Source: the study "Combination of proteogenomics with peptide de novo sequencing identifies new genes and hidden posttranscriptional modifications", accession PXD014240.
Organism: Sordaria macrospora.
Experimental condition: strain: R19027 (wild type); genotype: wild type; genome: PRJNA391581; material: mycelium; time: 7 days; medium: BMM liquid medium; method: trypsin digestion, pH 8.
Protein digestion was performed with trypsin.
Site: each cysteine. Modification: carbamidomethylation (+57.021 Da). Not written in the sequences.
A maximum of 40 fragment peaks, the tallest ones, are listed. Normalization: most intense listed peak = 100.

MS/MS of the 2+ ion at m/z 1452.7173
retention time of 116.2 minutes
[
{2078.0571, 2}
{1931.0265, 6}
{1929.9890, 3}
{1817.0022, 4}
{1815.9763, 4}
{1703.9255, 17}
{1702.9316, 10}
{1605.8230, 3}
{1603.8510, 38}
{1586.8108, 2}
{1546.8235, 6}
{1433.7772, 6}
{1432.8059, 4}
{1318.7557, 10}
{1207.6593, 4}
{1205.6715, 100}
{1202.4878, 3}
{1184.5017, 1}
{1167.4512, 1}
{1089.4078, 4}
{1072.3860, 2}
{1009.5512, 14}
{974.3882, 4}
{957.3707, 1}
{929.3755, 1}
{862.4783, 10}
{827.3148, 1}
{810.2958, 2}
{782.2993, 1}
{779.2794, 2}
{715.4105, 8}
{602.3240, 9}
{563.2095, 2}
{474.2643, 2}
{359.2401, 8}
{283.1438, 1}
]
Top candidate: FYTDEGNFDIVGNNIPVFFIQDAIR
Confidence: near certain, 99%
PTMs: none
Molecular formula: C135H194N32O40
Mass error: +2.4 ppm
Backbone bonds with an ion: 15 of 24
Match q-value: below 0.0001
Protein's organism: Sordaria macrospora
Assignments: 283.1438 a2 | 359.2401 y3 | 474.2643 y4 | 602.3240 y5 | 715.4105 y6 | 810.2958 b7-NH3 | 827.3148 b7 | 862.4783 y7 | 957.3707 b8-NH3 | 974.3882 b8 | 1009.5512 y8 | 1072.3860 b9-NH3 | 1089.4078 b9 | 1184.5017 b10-H2O | 1202.4878 b10 | 1205.6715 y10 | 1318.7557 y11 | 1432.8059 y12 | 1546.8235 y13 | 1586.8108 y14-NH3 | 1603.8510 y14 | 1702.9316 y15 | 1703.9255 y15 iso1 | 1815.9763 y16 | 1931.0265 y17